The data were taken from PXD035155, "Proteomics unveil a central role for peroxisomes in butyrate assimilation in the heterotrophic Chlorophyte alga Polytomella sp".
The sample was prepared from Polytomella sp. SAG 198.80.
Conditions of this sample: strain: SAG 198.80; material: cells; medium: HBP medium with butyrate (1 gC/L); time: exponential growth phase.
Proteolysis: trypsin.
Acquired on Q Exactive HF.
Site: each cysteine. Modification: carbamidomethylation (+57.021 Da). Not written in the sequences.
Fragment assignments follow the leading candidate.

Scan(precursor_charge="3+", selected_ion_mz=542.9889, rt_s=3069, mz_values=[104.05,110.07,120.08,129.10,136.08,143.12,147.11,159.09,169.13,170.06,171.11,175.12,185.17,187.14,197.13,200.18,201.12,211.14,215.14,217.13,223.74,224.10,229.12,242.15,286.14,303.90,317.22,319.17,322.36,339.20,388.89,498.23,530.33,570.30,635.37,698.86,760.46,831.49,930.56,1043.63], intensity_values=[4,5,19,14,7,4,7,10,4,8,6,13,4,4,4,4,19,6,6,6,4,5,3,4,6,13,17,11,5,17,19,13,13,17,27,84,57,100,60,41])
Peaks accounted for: 147.11 = y1+ | 760.46 = y7+ | 831.49 = y8+ | 930.56 = y9+ | 1043.63 = y10+ | 635.37 = y12++ | 129.10 = y1-H2O+ | 143.12 = VA-CO internal | 171.11 = VA internal | 201.12 = SI internal | 104.05 = imm M
Plausible peptides:
- LLMPELVASIEKGVK: probable, 90%
PTMs: none
Chemical formula: C74H131N17O21S
Error: +1.4 ppm
Cleavages seen: 6 of 14
Source protein: Malate dehydrogenase (PPAR00522_LOCUS17819, A0A6U0Y689)
Residues: 316-330
Order not fixed by the main ion series: L1-M3, P4-E5, S9-V14